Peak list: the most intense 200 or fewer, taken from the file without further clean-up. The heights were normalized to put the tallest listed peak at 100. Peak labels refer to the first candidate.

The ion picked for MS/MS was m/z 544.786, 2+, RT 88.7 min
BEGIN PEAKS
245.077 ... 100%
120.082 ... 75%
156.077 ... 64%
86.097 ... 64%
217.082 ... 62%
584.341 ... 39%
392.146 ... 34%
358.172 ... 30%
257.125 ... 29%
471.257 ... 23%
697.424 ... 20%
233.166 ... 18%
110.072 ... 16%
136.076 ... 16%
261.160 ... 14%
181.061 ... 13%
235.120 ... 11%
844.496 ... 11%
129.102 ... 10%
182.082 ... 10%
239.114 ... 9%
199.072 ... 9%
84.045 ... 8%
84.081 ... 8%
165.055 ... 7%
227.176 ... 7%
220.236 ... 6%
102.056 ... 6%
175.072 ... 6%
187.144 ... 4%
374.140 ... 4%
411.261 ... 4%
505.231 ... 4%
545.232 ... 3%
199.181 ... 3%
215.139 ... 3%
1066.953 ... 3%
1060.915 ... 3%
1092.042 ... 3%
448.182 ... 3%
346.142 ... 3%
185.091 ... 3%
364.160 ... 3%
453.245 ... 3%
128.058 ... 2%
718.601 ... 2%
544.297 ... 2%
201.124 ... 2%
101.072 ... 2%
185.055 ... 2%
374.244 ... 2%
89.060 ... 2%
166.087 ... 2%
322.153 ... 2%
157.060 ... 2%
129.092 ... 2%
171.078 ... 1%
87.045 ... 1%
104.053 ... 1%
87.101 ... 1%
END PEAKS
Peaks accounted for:
- y1, 156.077
- y2, 257.125
- y3, 358.172
- y4, 471.257
- y5, 584.341
- y6, 697.424
- y7, 844.496
- b2, 245.077
- b3, 392.146
- b4, 505.231
- y2-H2O, 239.114
- y4-H2O, 453.245
- a2, 217.082
- internal LT-CO, 187.144
- internal LL-CO, 199.181
- internal LT, 215.139
- internal LL, 227.176
- internal FL-CO, 233.166
- internal FL, 261.160
- internal FLL, 374.244
- E-H2O immonium, 84.045
- L/I immonium, 86.097
- E immonium, 102.056
- H immonium, 110.072
- F immonium, 120.082
- L/I immonium isotope, 87.101
Matches:
1. DEFLLLTTH (confidence 99%)
Mods: none | Calculated monoisotopic mass: 1087.5550 Da | Cleavages seen: 7 of 8 | Source protein: Elongator complex protein 1 (ELP1, O95163) | Residues: 648-656 | Residues whose order the peaks leave open: D1-E2

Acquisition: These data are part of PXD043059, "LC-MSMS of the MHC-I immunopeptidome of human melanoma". Species sampled: Homo sapiens. Sample details: extract: MHC class I immunoprecipitated peptides. There was no protease digestion in this experiment. Instrument = orbitrap.